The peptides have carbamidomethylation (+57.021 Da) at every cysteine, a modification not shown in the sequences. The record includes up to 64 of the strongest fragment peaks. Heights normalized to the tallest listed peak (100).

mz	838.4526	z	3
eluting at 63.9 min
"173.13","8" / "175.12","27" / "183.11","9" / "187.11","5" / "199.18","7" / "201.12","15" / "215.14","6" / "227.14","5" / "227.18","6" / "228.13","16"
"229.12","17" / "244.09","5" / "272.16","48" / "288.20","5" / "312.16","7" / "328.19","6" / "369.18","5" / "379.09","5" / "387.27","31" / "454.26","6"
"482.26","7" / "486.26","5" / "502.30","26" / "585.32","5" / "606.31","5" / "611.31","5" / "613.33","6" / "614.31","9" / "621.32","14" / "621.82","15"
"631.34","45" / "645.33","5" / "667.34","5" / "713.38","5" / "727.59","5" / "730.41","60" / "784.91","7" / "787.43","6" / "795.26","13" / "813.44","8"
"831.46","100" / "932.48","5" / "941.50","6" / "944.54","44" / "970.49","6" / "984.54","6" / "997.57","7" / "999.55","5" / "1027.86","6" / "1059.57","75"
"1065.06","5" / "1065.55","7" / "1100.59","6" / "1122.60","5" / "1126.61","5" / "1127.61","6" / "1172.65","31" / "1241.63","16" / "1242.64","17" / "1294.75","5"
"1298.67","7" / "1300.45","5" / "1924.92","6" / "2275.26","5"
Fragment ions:
173.13  internal-TV-CO
175.12  y1
183.11  internal-TV-H2O
199.18  internal-IL-CO
201.12  internal-TV
215.14  internal-LT
227.18  internal-IL
228.13  internal-LN
229.12  internal-LD
244.09  internal-NE
272.16  b3
288.20  y2
328.19  internal-DVL
387.27  y3
482.26  b5-NH3
486.26  internal-KLED
502.30  y4
611.31  b6-NH3
613.33  y5-H2O
614.31  y5-NH3
621.32  b12++
621.82  b12++ isotope
631.34  y5
667.34  b7-H2O
713.38  y6-NH3
730.41  y6
784.91  b15++
813.44  y7-H2O
831.46  y7
944.54  y8
997.57  b10
1059.57  y9
1126.61  b11
1127.61  b11 isotope
1172.65  y10
1241.63  b12
1242.64  b12 isotope
Proposed sequence: TGILNEGAKLEDVLDLTVEDVLR selected as M+1 (confidence 0.85); else none of these (confidence 0.15)
PTMs: none; Molecular formula: C109H186N28O39; Monoisotopic mass: 2511.3432 Da; Source protein: Small ribosomal subunit protein uS4 (rps4, O26142); Protein positions: 80-102; Protein's organism: Methanothermobacter thermautotrophicus; Precursor neutral mass: 2512.336 Da (M+1 peak); Order not fixed by the main ion series: T1-I3, L4-L10

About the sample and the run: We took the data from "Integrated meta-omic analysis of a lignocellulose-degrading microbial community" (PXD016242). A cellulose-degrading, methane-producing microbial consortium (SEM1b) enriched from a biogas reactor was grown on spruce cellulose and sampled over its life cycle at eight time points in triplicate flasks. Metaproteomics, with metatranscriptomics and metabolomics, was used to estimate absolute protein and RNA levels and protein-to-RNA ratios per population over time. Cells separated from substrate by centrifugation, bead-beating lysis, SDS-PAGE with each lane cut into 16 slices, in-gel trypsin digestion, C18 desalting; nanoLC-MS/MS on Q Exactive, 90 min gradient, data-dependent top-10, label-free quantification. Sample conditions: organism: SEM1b microbial consortium (Ruminiclostridium thermocellum, Coprothermobacter proteolyticus, Methanothermobacter thermautotrophicus and others); material: cells from culture; medium: spruce cellulose medium; time: 13 h. The protease here was trypsin. The instrument in this experiment was Q Exactive; ions were fragmented by HCD.